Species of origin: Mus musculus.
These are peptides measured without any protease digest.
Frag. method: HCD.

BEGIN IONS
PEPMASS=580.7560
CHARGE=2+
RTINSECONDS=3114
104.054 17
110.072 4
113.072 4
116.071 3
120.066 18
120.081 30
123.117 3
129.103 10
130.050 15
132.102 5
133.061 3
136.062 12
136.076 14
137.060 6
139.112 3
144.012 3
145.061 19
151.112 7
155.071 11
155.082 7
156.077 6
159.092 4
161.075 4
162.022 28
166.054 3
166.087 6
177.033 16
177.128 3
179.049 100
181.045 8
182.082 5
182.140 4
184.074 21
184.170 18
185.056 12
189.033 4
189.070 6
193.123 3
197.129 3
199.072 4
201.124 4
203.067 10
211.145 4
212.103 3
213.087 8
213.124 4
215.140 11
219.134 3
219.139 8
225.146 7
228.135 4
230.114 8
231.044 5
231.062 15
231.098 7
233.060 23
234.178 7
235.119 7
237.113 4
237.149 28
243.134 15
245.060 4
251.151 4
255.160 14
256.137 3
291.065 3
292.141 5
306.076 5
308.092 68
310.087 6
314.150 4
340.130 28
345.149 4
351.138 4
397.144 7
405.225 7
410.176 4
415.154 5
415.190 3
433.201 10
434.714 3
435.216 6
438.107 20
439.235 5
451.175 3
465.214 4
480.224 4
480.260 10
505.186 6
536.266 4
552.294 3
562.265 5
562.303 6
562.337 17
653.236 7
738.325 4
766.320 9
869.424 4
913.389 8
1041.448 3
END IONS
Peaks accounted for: M immonium at 104.054, H immonium at 110.072, y1+ at 120.066, F immonium at 120.081, a2+ at 203.067, y2-H2O+ at 230.114, b2+ at 231.062, y2-NH3+ at 231.098, b6+ at 653.236, a7+ at 738.325, b7+ at 766.320, b8+ at 913.389, b9+ at 1041.448
Sequence: DDMGPHIFQT (confidence 90%)
PTMs: none
Theoretical neutral mass: 1159.4968 Da
Precursor error: +0.5 ppm
Cleavages seen: 5 of 9
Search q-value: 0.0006
Measured neutral mass: 1159.497 Da